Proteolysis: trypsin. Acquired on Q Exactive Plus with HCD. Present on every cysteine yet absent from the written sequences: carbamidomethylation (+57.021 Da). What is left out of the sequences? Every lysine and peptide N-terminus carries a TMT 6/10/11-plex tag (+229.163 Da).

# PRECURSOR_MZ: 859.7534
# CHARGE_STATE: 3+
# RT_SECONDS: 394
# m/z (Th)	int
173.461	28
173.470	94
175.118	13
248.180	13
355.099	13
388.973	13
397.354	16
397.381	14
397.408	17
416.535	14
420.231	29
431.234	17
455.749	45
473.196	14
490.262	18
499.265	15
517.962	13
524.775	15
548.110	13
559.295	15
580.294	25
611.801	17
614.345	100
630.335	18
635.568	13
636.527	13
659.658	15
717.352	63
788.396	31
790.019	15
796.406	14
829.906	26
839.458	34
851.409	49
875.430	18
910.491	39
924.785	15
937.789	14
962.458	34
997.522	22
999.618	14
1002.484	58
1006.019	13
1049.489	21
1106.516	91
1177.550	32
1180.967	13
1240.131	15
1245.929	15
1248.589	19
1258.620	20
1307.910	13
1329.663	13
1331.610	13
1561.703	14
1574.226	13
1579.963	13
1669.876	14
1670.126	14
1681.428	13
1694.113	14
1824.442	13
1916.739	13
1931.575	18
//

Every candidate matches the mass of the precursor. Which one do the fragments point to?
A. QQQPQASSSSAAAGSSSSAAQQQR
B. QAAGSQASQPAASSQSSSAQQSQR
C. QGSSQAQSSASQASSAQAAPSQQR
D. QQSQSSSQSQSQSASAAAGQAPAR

A, peptide QQQPQASSSSAAAGSSSSAAQQQR.

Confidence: 99%
Fragment matches:
y1 175.118
y3 431.234
y4 559.295
y5 630.335
y7 788.396
y8 875.430
y9 962.458
y10 1049.489
y11 1106.516
y12 1177.550
y13 1248.589
b3 614.345
b5 839.458
b6 910.491
b7 997.522
b10 1258.620
b11 1329.663